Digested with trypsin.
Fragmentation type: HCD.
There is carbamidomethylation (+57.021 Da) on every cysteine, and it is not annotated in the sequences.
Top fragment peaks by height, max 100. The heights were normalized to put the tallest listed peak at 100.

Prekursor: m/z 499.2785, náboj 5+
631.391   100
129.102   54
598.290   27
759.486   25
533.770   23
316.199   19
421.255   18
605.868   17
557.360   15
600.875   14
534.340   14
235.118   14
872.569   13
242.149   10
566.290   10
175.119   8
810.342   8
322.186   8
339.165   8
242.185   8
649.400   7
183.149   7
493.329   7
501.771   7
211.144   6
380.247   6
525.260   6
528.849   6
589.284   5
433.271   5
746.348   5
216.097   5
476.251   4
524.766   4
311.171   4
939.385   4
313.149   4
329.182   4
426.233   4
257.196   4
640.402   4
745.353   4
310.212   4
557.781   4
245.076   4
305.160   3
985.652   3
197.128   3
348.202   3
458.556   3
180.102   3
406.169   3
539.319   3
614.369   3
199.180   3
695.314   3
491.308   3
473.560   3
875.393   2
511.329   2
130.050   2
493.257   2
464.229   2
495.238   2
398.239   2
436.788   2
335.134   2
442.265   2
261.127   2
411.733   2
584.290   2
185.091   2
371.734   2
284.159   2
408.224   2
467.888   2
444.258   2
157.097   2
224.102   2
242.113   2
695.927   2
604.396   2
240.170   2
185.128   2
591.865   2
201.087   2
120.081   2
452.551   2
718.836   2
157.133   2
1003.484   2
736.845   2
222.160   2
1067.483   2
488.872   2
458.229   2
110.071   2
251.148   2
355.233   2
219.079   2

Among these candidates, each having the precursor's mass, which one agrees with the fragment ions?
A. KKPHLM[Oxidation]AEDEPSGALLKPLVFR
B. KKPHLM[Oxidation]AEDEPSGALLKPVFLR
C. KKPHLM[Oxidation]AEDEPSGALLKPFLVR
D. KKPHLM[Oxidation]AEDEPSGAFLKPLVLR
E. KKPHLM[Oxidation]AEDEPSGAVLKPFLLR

A, sequence KKPHLM[Oxidation]AEDEPSGALLKPLVFR. b and y ions matched: 27 for A, 25 for B, 25 for C, 18 for D and 18 for E.

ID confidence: 0.99
Identified fragments: 631.391 = y(5), 129.102 = b(2)²⁺, 598.290 = b(10)²⁺, 759.486 = y(6), 533.770 = b(9)²⁺, 316.199 = y(5)²⁺, 421.255 = y(3), 557.360 = y(10)²⁺, 600.875 = y(11)²⁺, 534.340 = y(4), 235.118 = int(PH), 872.569 = y(7), 242.149 = int(GAL), 175.119 = y(1), 322.186 = y(2), 242.185 = int(LK), 649.400 = y(12)²⁺, 183.149 = int(PL-CO), 493.329 = y(8)²⁺, 211.144 = int(PL), 380.247 = y(6)²⁺, 525.260 = b(9)-NH3²⁺, 528.849 = y(9)²⁺, 589.284 = b(10)-H2O²⁺, 433.271 = y(12)³⁺, 216.097 = int(SGA), 476.251 = b(8)²⁺, 524.766 = b(9)-H2O²⁺, 313.149 = int(PSGA), 329.182 = int(SGAL), 426.233 = int(PSGAL), 257.196 = b(2), 640.402 = y(12)-H2O²⁺, 745.353 = b(14)-H2O²⁺, 310.212 = int(PLV), 245.076 = int(ED), 305.160 = y(2)-NH3, 985.652 = y(8), 348.202 = int(PHL), 539.319 = int(PSGALL), 614.369 = y(5)-NH3, 695.314 = int(PHLM[Oxidation]AE), 491.308 = b(4), 495.238 = int(PHLM[Oxidation]), 436.788 = y(7)²⁺, 261.127 = int(LM[Oxidation]), 411.733 = b(7)²⁺, 185.091 = int(PS), 371.734 = y(6)-NH3²⁺, 157.097 = int(PS-CO), 224.102 = int(PSG-H2O), 242.113 = int(PSG), 604.396 = b(5), 240.170 = b(2)-NH3, 185.128 = int(AL), 591.865 = y(11)-H2O²⁺, 201.087 = int(AE), 120.081 = imm F, 718.836 = b(13)²⁺, 157.133 = int(AL-CO), 110.071 = imm H, 251.148 = b(6)³⁺, 355.233 = int(GALL), 219.079 = int(M[Oxidation]A)